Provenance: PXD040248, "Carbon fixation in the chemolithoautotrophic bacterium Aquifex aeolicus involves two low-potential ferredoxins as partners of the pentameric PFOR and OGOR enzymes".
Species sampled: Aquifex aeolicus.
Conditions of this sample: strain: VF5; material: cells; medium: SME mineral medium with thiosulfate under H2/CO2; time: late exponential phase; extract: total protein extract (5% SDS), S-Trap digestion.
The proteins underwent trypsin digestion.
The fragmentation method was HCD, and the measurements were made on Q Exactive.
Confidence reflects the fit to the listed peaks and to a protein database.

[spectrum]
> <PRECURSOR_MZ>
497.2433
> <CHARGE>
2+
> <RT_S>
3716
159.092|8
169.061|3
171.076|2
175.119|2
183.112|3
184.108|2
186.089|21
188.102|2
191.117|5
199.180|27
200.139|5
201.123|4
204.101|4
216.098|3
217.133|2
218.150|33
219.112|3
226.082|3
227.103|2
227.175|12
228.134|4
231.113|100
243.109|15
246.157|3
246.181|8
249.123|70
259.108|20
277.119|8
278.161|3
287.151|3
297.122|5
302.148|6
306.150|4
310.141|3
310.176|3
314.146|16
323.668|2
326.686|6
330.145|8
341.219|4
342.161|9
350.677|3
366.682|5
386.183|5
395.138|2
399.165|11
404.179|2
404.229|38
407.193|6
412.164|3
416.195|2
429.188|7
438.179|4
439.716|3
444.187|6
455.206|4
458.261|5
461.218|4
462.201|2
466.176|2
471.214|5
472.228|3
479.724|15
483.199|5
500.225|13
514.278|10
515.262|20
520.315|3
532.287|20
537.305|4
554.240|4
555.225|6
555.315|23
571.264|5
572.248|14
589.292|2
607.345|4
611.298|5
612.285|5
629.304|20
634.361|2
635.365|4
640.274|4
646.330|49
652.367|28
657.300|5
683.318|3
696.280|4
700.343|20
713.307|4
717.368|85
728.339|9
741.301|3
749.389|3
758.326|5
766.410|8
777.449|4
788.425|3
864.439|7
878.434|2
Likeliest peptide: EFANQWAK [near certain]
Modified residues: none; Elemental formula: C46H64N12O13; Error: +0.5 ppm; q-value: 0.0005; Protein match: Ferredoxin oxidoreductase gamma subunit (forG1, O67256); Protein's organism: Aquifex aeolicus; Observed mass: 992.472 Da; Specificity: one end was not made by the enzyme; Residues the ladder does not order: A7-K8
Peaks accounted for:
* 159.09 = W immonium
* 186.09 = AN internal
* 191.12 = FA-CO internal
* 200.14 = y(2)-H2O
* 201.12 = y(2)-NH3
* 218.15 = y(2)
* 219.11 = FA internal
* 243.11 = NQ internal
* 249.12 = a(2)
* 259.11 = b(2)-H2O
* 277.12 = b(2)
* 314.15 = ANQ internal
* 323.67 = y(5)^2+
* 330.15 = b(3)-H2O
* 350.68 = y(6)-NH3^2+
* 386.18 = QWA internal
* 404.23 = y(3)
* 429.19 = NQW internal
* 444.19 = b(4)-H2O
* 461.22 = FANQ internal
* 462.20 = b(4)
* 500.23 = ANQW internal
* 514.28 = y(4)-H2O
* 515.26 = y(4)-NH3
* 532.29 = y(4)
* 572.25 = b(5)-H2O
* 629.30 = y(5)-NH3
* 646.33 = y(5)
* 700.34 = y(6)-NH3
* 717.37 = y(6)
* 758.33 = b(6)-H2O
* 864.44 = y(7)